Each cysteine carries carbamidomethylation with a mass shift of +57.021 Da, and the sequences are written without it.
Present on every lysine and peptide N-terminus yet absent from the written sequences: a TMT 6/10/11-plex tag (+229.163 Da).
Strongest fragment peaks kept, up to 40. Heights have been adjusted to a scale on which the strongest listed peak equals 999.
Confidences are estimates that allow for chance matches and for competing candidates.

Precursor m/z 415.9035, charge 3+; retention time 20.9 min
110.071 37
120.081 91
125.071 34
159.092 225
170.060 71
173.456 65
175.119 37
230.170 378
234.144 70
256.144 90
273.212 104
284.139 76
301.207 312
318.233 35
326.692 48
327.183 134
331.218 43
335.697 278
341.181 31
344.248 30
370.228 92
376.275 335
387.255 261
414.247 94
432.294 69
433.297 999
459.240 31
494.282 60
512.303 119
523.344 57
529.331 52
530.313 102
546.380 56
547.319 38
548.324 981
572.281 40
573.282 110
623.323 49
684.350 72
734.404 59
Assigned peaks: 376.28: y1 +K | 433.30: y2 +G | 548.32: y3 +D | 734.40: y4 +W | 301.21: b1 +A | 512.30: b3 +NP | 530.31: y3-H2O | 273.21: a1 | 387.26: a2 | 256.14: internal PW-CO | 284.14: internal PW | 159.09: imm(W) | 230.17: cleaved tag
Best match: ANPWDGK
Match probability: 98%
Also possible: nothing close
Modified residues: only the fixed ones; Theoretical neutral mass: 1244.6919 Da; Error: -2.6 ppm; Share of listed intensity explained: 69%; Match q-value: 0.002; Source protein: Aflatoxin B1 aldehyde reductase member 2 (AKR7A2, O43488); Species: Homo sapiens; Order not shown by the fragments: N2-P3

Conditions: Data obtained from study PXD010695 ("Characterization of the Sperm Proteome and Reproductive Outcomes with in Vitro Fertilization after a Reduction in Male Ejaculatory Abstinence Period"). Derived from Homo sapiens. The sample: material: sperm from semen; clinical group: normal. The enzyme used for digestion was trypsin. Fragmentation: HCD; instrument: Orbitrap Fusion.